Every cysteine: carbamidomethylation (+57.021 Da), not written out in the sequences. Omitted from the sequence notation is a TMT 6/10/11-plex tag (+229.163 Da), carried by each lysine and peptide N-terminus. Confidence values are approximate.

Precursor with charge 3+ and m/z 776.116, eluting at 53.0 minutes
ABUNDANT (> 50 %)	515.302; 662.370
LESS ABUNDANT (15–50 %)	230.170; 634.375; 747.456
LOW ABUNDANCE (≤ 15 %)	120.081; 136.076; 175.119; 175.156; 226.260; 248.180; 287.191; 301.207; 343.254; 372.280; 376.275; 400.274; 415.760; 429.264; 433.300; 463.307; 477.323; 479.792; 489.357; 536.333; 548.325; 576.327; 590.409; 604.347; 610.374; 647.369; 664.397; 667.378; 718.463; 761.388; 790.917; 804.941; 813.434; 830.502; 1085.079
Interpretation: QKDQLFDFQQLTK, confident, 99%
Molecular formula: C98[13C]12H175N22[15N]3O29; Intensity explained: 31%; Bonds covered: 8 of 12; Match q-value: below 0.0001; Protein: Sodium channel and clathrin linker 1 (SCLT1, Q96NL6); Precursor neutral mass: 2325.326 Da
Matched peaks: 120.081 F immonium | 230.170 whole tag | 287.191 y3-17^2 | 376.275 y1 | 415.760 b3^2 | 477.323 y2 | 479.792 b4^2 | 536.333 b5^2 | 590.409 y3 | 667.378 b7^2 | 718.463 y4 | 804.941 b9^2 | 830.502 b3

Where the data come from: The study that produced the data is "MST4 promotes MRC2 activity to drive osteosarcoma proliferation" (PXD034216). The material is from Homo sapiens. Sample details: strain: SaOS-2; material: osteosarcoma cells; tmt mix: MST4 overexpression and empty vector control, three replicates each. Cleaved with trypsin. Setup: Orbitrap Fusion, HCD.